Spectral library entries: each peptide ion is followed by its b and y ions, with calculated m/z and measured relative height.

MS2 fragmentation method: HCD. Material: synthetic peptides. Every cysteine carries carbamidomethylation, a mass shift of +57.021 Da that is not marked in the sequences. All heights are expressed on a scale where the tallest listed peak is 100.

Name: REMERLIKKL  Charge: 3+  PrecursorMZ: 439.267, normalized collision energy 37
132.102/32.0 (y_1), 260.197/16.0 (y_2), 286.151/13.0 (b_2), 351.671/67.0 (b_5(2+)), 408.213/16.0 (b_6(2+)), 417.191/16.0 (b_3), 464.755/25.0 (b_7(2+)), 528.803/100.0 (b_8(2+))
546.234/22.0 (b_4), 592.850/36.0 (b_9(2+)), 928.503/8.0 (b_7)

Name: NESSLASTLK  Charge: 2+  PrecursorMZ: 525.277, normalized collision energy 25
147.113/4.0 (y_1), 244.093/51.0 (b_2), 260.197/3.0 (y_2), 331.125/6.0 (b_3), 361.245/4.0 (y_3), 448.277/13.0 (y_4), 519.314/23.0 (y_5), 632.398/12.0 (y_6)
689.310/1.0 (b_7), 719.430/29.0 (y_7), 806.462/100.0 (y_8), 935.504/4.0 (y_9)

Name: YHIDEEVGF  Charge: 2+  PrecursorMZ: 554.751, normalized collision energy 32
166.086/76.0 (y_1), 223.108/100.0 (y_2), 301.130/27.0 (b_2), 322.176/3.0 (y_3), 394.167/2.0 (b_6(2+)), 414.214/16.0 (b_3), 529.241/10.0 (b_4), 658.283/14.0 (b_5)
787.326/52.0 (b_6), 886.394/17.0 (b_7), 943.416/12.0 (b_8)

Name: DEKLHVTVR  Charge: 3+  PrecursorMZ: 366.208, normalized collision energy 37
175.119/70.0 (y_1), 245.077/5.0 (b_2), 274.187/18.0 (y_2), 306.185/53.0 (y_5(2+)), 312.161/1.0 (b_5(2+)), 362.727/7.0 (y_6(2+)), 373.172/1.0 (b_3), 375.235/100.0 (y_3)
426.774/5.0 (y_7(2+)), 474.303/75.0 (y_4), 486.256/6.0 (b_4), 611.362/30.0 (y_5), 623.315/3.0 (b_5), 724.446/10.0 (y_6)

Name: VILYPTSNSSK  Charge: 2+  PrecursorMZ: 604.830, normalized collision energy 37
147.113/4.0 (y_1), 213.160/97.0 (b_2), 234.145/5.0 (y_2), 321.177/9.0 (y_3), 326.244/18.0 (b_3), 360.680/15.0 (y_7(2+)), 435.220/9.0 (y_4), 442.211/2.0 (y_8(2+))
522.252/23.0 (y_5), 623.299/17.0 (y_6), 720.352/100.0 (y_7), 883.416/23.0 (y_8), 996.500/12.0 (y_9)

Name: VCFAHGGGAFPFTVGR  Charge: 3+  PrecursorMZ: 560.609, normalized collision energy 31
175.119/8.0 (y_1), 232.140/4.0 (y_2), 260.106/8.0 (b_2), 331.209/10.0 (y_3), 338.692/53.0 (y_6(2+)), 393.671/2.0 (b_8(2+)), 412.227/5.0 (y_7(2+)), 429.190/5.0 (b_9(2+))
432.257/43.0 (y_4), 551.250/4.0 (b_11(2+)), 579.325/46.0 (y_5), 601.807/11.0 (y_12(2+)), 615.271/7.0 (b_5), 637.325/3.0 (y_13(2+)), 672.292/4.0 (b_6), 676.378/100.0 (y_6)
710.860/7.0 (y_14(2+)), 729.314/2.0 (b_7), 786.335/10.0 (b_8), 790.875/12.0 (y_15(2+)), 823.446/4.0 (y_7), 857.372/59.0 (b_9), 1004.441/33.0 (b_10), 1008.526/3.0 (y_10)
1065.548/10.0 (y_11)

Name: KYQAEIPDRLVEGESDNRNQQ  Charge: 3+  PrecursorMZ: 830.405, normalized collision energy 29
147.076/9.5 (y_1), 275.135/9.5 (y_2), 292.166/19.0 (b_2), 420.224/14.3 (b_3), 491.261/9.5 (b_4), 620.304/9.5 (b_5), 657.364/4.8 (b_11(2+)), 659.322/52.4 (y_5)
721.886/9.5 (b_12(2+)), 733.388/19.0 (b_6), 772.874/38.1 (y_13(2+)), 814.918/4.8 (b_14(2+)), 861.381/9.5 (y_7), 878.914/85.7 (y_15(2+)), 915.947/19.0 (b_16(2+)), 935.456/47.6 (y_16(2+))
999.977/42.8 (y_17(2+)), 1035.496/100.0 (y_18(2+)), 1047.445/19.0 (y_9), 1099.525/95.2 (y_19(2+)), 1176.488/9.5 (y_10), 1181.057/90.5 (y_20(2+))

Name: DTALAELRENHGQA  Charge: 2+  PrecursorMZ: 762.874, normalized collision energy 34
217.082/51.2 (b_2), 218.114/9.3 (y_2), 275.135/9.3 (y_3), 288.119/90.7 (b_3), 401.203/32.6 (b_4), 412.194/27.9 (y_4), 462.736/4.7 (y_8(2+)), 472.240/16.3 (b_5)
526.237/7.0 (y_5), 527.257/4.7 (y_9(2+)), 562.776/11.6 (y_10(2+)), 601.283/9.3 (b_6), 619.318/16.3 (y_11(2+)), 625.810/25.6 (b_11(2+)), 654.321/41.9 (b_12(2+)), 654.836/32.6 (y_12(2+))
705.360/11.6 (y_13(2+)), 714.367/2.3 (b_7), 718.350/25.6 (b_13(2+)), 811.381/20.9 (y_7), 870.468/11.6 (b_8), 924.465/48.8 (y_8), 999.511/14.0 (b_9), 1053.507/51.2 (y_9)
1113.553/58.2 (b_10), 1124.544/100.0 (y_10), 1237.628/27.9 (y_11), 1250.612/16.3 (b_11), 1307.634/9.3 (b_12), 1308.666/16.3 (y_12)

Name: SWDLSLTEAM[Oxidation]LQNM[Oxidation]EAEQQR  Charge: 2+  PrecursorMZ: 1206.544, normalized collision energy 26
175.119/14.0 (y_1), 303.178/11.0 (y_2), 389.146/56.0 (b_3), 431.236/52.0 (y_3), 560.279/45.0 (y_4), 589.262/14.0 (b_5), 631.316/54.0 (y_5), 760.358/12.0 (y_6)
803.393/10.0 (b_7), 907.394/17.0 (y_7), 955.933/30.0 (y_16(2+)), 1003.473/12.0 (b_9), 1021.437/100.0 (y_8), 1149.495/80.0 (y_9), 1150.509/14.0 (b_10), 1262.579/65.0 (y_10)
1263.593/28.0 (b_11), 1409.615/44.0 (y_11), 1480.652/64.0 (y_12), 1609.694/44.0 (y_13), 1710.742/55.0 (y_14)

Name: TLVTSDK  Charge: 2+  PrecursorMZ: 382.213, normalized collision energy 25
147.113/6.0 (y_1), 215.139/31.0 (b_2), 262.140/5.0 (y_2), 314.207/2.0 (b_3), 331.690/1.0 (y_6(2+)), 349.172/11.0 (y_3), 450.219/29.0 (y_4), 549.288/100.0 (y_5)
662.372/8.0 (y_6)

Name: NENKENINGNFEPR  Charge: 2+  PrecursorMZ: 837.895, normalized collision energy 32
175.119/7.0 (y_1), 244.093/36.0 (b_2), 272.172/100.0 (y_2), 358.136/15.0 (b_3), 401.214/13.0 (y_3), 486.231/9.0 (b_4), 548.283/12.0 (y_4), 615.273/26.0 (b_5)
659.331/26.0 (y_11(2+)), 662.326/7.0 (y_5), 716.352/42.0 (y_12(2+)), 719.347/36.0 (y_6), 729.316/14.0 (b_6), 780.874/9.0 (y_13(2+)), 833.390/91.0 (y_7), 842.400/13.0 (b_7)
946.474/36.0 (y_8), 956.443/7.0 (b_8), 1060.517/89.0 (y_9), 1189.560/95.0 (y_10), 1317.655/18.0 (y_11), 1403.619/7.0 (b_12), 1431.698/7.0 (y_12)

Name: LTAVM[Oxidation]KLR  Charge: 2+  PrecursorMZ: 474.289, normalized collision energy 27
175.119/18.2 (y_1), 215.139/37.5 (b_2), 282.170/2.3 (y_4(2+)), 286.176/9.1 (b_3), 288.203/8.0 (y_2), 331.705/12.5 (y_5(2+)), 367.223/79.5 (y_6(2+)), 385.245/5.7 (b_4)
416.298/11.4 (y_3), 417.747/100.0 (y_7(2+)), 532.280/2.3 (b_5), 563.333/36.4 (y_4), 662.402/31.8 (y_5), 733.439/89.8 (y_6), 834.487/26.1 (y_7)